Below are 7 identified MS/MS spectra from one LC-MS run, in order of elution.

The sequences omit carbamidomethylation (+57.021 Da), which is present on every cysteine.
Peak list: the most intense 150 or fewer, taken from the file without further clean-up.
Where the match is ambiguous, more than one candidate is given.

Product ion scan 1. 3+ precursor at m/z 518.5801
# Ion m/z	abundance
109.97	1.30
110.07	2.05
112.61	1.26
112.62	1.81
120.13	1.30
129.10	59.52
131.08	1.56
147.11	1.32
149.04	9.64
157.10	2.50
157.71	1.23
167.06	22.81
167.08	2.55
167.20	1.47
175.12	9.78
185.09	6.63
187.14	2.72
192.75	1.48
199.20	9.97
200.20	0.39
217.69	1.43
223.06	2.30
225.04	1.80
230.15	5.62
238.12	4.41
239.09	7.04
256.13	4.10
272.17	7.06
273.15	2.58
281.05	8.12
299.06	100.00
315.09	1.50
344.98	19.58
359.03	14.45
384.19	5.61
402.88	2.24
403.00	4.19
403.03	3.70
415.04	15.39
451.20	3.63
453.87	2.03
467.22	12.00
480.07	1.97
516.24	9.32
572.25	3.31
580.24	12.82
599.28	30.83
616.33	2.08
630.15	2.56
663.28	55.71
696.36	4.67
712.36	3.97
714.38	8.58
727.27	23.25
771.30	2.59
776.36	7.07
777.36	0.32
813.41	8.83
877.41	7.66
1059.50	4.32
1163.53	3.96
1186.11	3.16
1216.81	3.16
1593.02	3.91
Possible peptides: {"TKPSAQTIM[Oxidation]EM[Oxidation]ER": "fairly confident"}
Chemical formula: C62H108N18O24S2 | Calculated monoisotopic mass: 1552.7225 Da | Precursor error: -2.6 ppm | Precursor neutral mass: 1552.718 Da
Matched peaks: 175.12 y1; 230.15 b2; 451.20 y3; 516.24 y4-CH4SO; 580.24 y4; 663.28 y5-CH4SO; 696.36 b7-H2O; 714.38 b7; 727.27 y5; 776.36 y6-CH4SO; 777.36 p(2+); 877.41 y7-CH4SO; 1163.53 y10-CH4SO

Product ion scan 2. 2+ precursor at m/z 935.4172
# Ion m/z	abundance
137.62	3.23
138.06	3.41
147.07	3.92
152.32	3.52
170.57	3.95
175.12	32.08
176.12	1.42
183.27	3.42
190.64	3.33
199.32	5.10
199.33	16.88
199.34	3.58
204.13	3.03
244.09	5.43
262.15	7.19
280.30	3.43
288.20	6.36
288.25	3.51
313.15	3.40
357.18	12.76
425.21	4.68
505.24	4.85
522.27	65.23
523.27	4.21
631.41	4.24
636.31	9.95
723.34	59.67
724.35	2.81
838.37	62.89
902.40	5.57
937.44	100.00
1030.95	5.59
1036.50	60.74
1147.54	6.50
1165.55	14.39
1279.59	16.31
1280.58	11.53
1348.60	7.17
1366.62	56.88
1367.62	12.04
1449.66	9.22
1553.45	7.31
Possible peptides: {"IDQM[Oxidation]SNEVVDSNPYSR": "confident"}
Chemical formula: C76H120N22O31S | Calculated monoisotopic mass: 1868.8211 Da | Precursor error: -0.6 ppm | Precursor neutral mass: 1868.820 Da
Matched peaks: 175.12 y1; 176.12 y1 iso1; 244.09 internal-DQ; 262.15 y2; 357.18 b3; 425.21 y3; 505.24 y4-NH3; 522.27 y4; 523.27 y4 iso1; 636.31 y5; 723.34 y6; 724.35 y6 iso1; 838.37 y7; 937.44 y8; 1036.50 y9; 1147.54 y10-H2O; 1165.55 y10; 1279.59 y11; 1348.60 y12-H2O; 1366.62 y12; 1367.62 y12 iso1; 1449.66 y13-CH4SO

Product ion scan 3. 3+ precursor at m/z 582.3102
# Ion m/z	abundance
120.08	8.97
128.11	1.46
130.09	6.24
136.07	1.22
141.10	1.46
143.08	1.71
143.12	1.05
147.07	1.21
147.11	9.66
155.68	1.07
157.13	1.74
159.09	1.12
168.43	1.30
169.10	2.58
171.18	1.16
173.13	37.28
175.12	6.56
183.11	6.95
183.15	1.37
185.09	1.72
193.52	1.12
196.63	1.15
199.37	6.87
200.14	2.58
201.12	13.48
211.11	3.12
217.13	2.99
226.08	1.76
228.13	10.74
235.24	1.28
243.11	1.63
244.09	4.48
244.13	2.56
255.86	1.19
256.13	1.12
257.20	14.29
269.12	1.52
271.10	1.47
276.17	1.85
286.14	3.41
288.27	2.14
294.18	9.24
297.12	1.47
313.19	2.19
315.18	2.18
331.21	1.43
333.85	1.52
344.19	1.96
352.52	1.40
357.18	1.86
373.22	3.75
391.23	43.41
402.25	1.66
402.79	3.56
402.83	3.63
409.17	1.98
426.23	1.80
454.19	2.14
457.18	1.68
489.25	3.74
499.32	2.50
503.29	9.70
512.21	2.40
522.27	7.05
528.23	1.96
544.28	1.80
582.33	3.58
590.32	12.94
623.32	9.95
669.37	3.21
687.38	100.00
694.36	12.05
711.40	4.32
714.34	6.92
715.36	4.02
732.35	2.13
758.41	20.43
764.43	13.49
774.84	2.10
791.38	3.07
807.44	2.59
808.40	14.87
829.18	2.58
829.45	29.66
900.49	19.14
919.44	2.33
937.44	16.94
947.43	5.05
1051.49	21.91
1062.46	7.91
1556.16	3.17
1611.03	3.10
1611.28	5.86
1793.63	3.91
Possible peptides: {"TVSGVSGGSLAAAPSTAGVR": "confident"}
Chemical formula: C72H125N23O27 | Calculated monoisotopic mass: 1743.9115 Da | Precursor error: -1.6 ppm | Precursor neutral mass: 1743.909 Da
Matched peaks: 141.10 internal-AP-CO; 143.08 internal-AA; 169.10 internal-AP; 173.13 a2; 175.12 y1; 183.11 b2-H2O; 185.09 internal-PS; 201.12 b2; 244.13 internal-VSG; 256.13 internal-APS; 286.14 internal-PST; 331.21 y3; 344.19 y7(2+); 402.25 y4; 426.23 b5-H2O; 503.29 y5; 590.32 y6; 669.37 y7-H2O; 687.38 y7; 714.34 b9-H2O; 732.35 b9; 758.41 y8; 829.45 y9; 900.49 y10
Looks chimeric with: INENATMPFK (2+), giving 147.11 y1; 228.13 b2; 294.18 y2; 357.18 b3; 391.23 y3; 522.27 y4; 623.32 y5; 694.36 y6; 808.40 y7; 937.44 y8; 1051.49 y9

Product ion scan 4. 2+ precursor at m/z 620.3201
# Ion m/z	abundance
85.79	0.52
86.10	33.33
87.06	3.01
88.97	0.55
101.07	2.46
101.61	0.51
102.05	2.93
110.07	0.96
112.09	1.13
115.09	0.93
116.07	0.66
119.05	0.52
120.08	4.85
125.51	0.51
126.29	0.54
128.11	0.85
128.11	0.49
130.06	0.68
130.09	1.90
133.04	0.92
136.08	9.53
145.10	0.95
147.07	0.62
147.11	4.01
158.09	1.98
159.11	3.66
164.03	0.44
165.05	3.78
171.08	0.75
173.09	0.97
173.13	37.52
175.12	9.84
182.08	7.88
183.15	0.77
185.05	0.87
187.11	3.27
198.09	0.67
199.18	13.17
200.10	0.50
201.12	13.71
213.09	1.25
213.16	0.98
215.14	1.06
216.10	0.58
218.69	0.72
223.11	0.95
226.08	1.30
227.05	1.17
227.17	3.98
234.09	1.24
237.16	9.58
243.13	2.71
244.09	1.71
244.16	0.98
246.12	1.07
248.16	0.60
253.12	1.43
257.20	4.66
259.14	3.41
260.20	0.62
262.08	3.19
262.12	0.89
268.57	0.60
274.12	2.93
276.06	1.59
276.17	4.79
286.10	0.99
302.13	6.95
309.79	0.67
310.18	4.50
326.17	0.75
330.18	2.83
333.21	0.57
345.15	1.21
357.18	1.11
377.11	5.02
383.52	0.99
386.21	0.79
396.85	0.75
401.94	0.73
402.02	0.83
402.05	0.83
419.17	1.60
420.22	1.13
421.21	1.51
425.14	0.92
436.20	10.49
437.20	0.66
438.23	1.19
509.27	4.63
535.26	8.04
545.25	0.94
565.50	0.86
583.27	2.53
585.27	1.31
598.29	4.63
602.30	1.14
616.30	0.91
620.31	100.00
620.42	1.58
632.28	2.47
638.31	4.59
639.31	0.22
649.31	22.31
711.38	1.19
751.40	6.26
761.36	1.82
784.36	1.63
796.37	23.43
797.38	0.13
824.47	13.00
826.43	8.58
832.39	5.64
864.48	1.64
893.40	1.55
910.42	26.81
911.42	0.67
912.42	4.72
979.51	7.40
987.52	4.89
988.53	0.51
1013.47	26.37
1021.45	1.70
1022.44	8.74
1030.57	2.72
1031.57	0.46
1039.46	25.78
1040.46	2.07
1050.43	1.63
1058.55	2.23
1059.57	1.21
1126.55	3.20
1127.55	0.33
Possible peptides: {"LLTQRPDYAY": "confident"}
Chemical formula: C57H86N14O17 | Calculated monoisotopic mass: 1238.6295 Da | Precursor error: -3.1 ppm | Precursor neutral mass: 1238.626 Da
Matched peaks: 86.10 immonium L/I; 101.07 immonium Q; 112.09 immonium R-NH3; 136.08 immonium Y; 182.08 y1; 199.18 a2; 227.17 b2; 253.12 y2; 386.21 internal-TQR; 784.36 y6; 824.47 b7; 912.42 y7; 987.52 b8; 988.53 b8 iso1; 1013.47 y8; 1030.57 a9; 1031.57 a9 iso1; 1058.55 b9; 1126.55 y9; 1127.55 y9 iso1
Looks chimeric with: TCDLLEAQYK (2+), giving 147.11 y1; 262.08 b2; 310.18 y2; 377.11 b3; 438.23 y3; 509.27 y4; 638.31 y5; 751.40 y6; 864.48 y7; 979.51 y8

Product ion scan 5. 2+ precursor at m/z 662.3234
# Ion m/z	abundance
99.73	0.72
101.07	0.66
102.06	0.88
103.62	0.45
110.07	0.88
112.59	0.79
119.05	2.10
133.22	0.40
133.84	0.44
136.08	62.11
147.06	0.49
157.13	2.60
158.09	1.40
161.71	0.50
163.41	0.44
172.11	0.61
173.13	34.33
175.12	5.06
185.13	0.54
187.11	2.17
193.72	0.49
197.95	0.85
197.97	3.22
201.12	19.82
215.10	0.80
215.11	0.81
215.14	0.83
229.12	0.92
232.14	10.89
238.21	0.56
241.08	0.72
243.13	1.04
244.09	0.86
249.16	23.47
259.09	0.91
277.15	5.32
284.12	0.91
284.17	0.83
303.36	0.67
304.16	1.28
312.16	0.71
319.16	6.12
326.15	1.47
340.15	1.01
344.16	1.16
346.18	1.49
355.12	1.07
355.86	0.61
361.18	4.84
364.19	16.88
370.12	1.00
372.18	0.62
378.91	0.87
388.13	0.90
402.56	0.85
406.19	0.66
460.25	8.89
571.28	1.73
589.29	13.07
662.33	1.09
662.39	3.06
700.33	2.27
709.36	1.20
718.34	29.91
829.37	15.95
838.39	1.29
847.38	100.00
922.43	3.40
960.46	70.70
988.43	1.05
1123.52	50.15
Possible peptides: {"SLYIEEEVEGR": "confident"}
Chemical formula: C57H90N14O22 | Calculated monoisotopic mass: 1322.6354 Da | Precursor error: -2.4 ppm | Precursor neutral mass: 1322.632 Da
Matched peaks: 102.06 immonium E; 136.08 immonium Y; 158.09 y1-NH3; 173.13 a2; 175.12 y1; 201.12 b2; 215.11 y2-NH3; 215.14 internal-IE-CO; 229.12 internal-EV; 232.14 y2; 241.08 internal-EE-H2O; 243.13 internal-IE; 249.16 internal-LY-CO; 259.09 internal-EE; 277.15 internal-LY; 344.16 y3-NH3; 346.18 b3-H2O; 361.18 y3; 364.19 b3; 370.12 internal-EEE-H2O; 372.18 internal-IEE; 388.13 internal-EEE; 406.19 internal-YIE; 460.25 y4; 571.28 y5-H2O; 589.29 y5; 662.33 p(2+); 700.33 y6-H2O; 718.34 y6; 829.37 y7-H2O; 847.38 y7; 960.46 y8; 1123.52 y9

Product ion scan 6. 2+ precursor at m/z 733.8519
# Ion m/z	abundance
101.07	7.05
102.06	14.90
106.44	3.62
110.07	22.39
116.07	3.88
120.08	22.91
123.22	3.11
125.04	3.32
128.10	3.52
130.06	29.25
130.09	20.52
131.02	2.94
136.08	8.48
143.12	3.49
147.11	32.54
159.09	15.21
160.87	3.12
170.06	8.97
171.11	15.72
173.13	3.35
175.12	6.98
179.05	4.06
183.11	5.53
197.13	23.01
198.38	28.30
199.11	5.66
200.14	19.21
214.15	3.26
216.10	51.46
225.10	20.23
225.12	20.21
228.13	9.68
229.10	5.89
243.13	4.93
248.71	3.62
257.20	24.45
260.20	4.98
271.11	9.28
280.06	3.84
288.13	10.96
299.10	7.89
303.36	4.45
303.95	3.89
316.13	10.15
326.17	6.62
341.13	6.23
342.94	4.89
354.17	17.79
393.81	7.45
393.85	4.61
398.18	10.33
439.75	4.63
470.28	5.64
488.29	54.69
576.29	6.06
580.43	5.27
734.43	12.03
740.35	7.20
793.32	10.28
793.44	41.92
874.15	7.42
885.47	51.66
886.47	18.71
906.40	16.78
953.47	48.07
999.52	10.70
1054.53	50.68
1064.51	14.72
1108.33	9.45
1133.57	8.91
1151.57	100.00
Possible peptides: {"WEPTCGFTELVK": "fairly confident"}
Chemical formula: C67H99N15O20S | Calculated monoisotopic mass: 1465.6912 Da | Precursor error: -1.3 ppm | Precursor neutral mass: 1465.689 Da
Matched peaks: 102.06 immonium E; 120.08 immonium F; 130.09 y1-NH3; 147.11 y1; 159.09 immonium W; 288.13 a2; 316.13 b2; 576.29 y10(2+); 793.44 y7; 953.47 y8; 1054.53 y9; 1133.57 y10-H2O; 1151.57 y10

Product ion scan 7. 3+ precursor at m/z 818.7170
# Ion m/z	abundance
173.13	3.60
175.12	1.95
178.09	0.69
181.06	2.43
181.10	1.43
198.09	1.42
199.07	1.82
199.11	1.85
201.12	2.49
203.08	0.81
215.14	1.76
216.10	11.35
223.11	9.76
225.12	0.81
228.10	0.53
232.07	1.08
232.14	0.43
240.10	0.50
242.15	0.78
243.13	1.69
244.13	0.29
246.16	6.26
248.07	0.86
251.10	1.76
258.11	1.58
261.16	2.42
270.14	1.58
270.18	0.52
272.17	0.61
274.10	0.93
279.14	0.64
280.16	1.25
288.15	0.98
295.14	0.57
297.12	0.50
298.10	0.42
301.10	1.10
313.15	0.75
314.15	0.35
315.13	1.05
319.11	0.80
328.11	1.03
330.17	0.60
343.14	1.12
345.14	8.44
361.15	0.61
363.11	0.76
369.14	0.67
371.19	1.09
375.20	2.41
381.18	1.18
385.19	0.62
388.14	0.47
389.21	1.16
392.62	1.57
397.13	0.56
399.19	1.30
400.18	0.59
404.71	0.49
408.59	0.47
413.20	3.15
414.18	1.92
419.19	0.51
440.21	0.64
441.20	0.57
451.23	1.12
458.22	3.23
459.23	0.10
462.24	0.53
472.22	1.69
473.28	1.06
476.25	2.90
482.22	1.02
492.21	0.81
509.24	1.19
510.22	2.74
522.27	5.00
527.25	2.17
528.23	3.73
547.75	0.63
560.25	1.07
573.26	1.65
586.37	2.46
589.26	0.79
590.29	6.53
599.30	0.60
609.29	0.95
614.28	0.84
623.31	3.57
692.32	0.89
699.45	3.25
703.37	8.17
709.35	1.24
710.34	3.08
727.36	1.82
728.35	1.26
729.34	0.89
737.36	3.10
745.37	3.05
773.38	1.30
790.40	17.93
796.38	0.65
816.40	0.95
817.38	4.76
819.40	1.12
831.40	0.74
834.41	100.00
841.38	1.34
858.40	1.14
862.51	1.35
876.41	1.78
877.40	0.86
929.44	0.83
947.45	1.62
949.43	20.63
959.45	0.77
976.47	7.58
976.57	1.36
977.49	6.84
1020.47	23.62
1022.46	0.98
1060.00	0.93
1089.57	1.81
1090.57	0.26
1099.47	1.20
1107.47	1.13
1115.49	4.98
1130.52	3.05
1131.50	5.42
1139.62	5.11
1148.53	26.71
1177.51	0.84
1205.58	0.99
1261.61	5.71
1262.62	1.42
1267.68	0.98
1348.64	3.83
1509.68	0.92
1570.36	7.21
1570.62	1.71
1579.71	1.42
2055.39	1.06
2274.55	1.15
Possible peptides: {"SYPTVDDVTNTGDIWSLNSQNK": "fairly confident"}
Chemical formula: C105H160N28O40 | Calculated monoisotopic mass: 2453.1347 Da | Precursor error: -2.2 ppm | Precursor neutral mass: 2453.129 Da
Matched peaks: 223.11 a2; 244.13 y2-NH3; 251.10 b2; 261.16 y2; 389.21 y3; 476.25 y4; 573.26 y5-NH3; 590.29 y5; 703.37 y6; 773.38 y7-NH3; 790.40 y7; 877.40 b8; 959.45 y8-NH3; 1089.57 y9; 1090.57 y9 iso1; 1261.61 y11; 1262.62 y11 iso1
Looks chimeric with: SQELSSLMACSIQADPNTFEAR (3+), giving 175.12 y1; 216.10 b2; 246.16 y2; 345.14 b3; 375.20 y3; 458.22 b4; 522.27 y4; 623.31 y5; 737.36 y6; 745.37 b7; 834.41 y7; 876.41 b8; 947.45 b9; 949.43 y8; 1020.47 y9; 1107.47 b10; 1148.53 y10; 1348.64 y12; 1579.71 y14

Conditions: Biological source: Schistosoma mansoni. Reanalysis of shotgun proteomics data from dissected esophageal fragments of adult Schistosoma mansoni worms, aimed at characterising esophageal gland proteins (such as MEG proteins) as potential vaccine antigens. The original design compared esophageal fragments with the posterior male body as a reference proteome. Conditions of this sample: material: esophageal fragment of adult worm; time: adult, 45 days after mouse infection. The digestion used trypsin. Instrument | Q Exactive HF.